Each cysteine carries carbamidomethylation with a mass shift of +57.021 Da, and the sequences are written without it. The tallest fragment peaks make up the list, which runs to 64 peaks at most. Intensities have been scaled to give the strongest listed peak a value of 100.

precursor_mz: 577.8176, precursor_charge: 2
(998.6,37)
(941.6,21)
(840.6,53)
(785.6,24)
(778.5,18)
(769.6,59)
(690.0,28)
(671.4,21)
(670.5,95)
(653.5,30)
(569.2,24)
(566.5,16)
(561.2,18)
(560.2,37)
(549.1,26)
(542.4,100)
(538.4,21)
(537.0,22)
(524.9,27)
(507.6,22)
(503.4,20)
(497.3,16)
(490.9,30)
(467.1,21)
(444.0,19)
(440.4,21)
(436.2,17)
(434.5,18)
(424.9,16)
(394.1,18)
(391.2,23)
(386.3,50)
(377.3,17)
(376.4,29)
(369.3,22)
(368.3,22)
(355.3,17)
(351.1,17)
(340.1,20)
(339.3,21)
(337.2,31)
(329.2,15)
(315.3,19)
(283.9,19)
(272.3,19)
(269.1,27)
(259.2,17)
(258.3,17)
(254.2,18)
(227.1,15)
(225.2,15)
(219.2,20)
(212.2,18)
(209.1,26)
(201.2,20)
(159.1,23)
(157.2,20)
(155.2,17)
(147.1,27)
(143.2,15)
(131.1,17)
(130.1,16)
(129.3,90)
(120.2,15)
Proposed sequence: GVGTAVQGVGGPR (secure)
Chemical formula: C48H83N17O16
Share of listed intensity explained: 43%
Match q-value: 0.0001
Protein match: Catalase (katA, Q59337)
Species: Deinococcus radiodurans
Observed mass: 1153.621 Da
Order not fixed by the main ion series: G1-V2, G8-G10, P12-R13
Assignments: 272.3 = y2; 329.2 = y3; 542.4 = y6; 670.5 = y7; 769.6 = y8; 840.6 = y9; 941.6 = y10; 998.6 = y11; 157.2 = b2; 315.3 = b4; 254.2 = y2-H2O; 129.3 = a2; 368.3 = b5-H2O or y4-H2O; 369.3 = y4-NH3 or b5-NH3; 386.3 = y4 or b5; 653.5 = b8-NH3 or y7-NH3; 569.2 = parent-H2O++; 671.4 = y7 iso1

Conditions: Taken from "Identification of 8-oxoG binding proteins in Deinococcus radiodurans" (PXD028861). The sample was obtained from Deinococcus radiodurans R1 = ATCC 13939 = DSM 20539. The sample: strain: R1 (ATCC 13939); material: whole-cell lysate; genotype: wild type; treatment: 8-oxoG-modified RNA bait; medium: TGY; time: harvested at OD600 0.8; extract: RNA affinity pull-down eluate. Digestion enzyme: trypsin. Method used for fragmentation: HCD. Fragment tolerance: 0.5 m/z.